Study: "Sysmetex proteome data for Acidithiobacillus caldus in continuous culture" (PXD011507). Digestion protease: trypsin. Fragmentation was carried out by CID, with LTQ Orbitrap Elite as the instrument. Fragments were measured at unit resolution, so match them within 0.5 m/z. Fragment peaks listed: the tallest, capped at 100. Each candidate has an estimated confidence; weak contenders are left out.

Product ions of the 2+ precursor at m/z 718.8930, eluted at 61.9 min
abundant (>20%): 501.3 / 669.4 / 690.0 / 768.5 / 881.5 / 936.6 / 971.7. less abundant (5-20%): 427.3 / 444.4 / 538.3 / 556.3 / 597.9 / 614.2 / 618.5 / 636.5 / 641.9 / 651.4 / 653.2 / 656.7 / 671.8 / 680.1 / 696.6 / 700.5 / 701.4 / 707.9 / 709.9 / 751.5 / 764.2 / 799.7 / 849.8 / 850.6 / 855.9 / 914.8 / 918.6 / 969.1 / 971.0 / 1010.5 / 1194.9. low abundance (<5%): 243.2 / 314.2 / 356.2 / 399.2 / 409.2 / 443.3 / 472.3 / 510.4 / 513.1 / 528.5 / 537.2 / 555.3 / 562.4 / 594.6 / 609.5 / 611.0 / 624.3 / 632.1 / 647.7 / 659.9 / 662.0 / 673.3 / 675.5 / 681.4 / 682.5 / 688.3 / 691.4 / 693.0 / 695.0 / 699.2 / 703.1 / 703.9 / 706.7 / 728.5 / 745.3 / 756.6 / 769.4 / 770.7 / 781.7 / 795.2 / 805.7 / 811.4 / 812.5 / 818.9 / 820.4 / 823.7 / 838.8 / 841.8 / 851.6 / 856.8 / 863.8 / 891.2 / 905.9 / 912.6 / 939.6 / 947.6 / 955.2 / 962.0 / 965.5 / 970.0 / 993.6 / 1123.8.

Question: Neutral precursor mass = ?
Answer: That works out to 1435.771 Da: (m/z − 1.00728) × 2.

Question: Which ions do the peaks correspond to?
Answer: b2 243.2 | b3 314.2 | b4-H2O 409.2 | b4 427.3 | y4 444.4 | y5 501.3 | b5-H2O 538.3 | b5 556.3 | b6-H2O 651.4 | b6 669.4 | p-H2O++ 709.9 | y8 768.5 | y8 13C 769.4 | y9 881.5 | b9-H2O 918.6 | b9 936.6 | b10 993.6 | y10 1010.5

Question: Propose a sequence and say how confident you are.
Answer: EIALELPGIGPDGR [confident, 99%]

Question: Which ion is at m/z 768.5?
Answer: Identity of m/z 768.5: y8 - the last 8 residues (PGIGPDGR), charge 1+.

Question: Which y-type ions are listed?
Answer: y4, y5, y8, y9 and y10.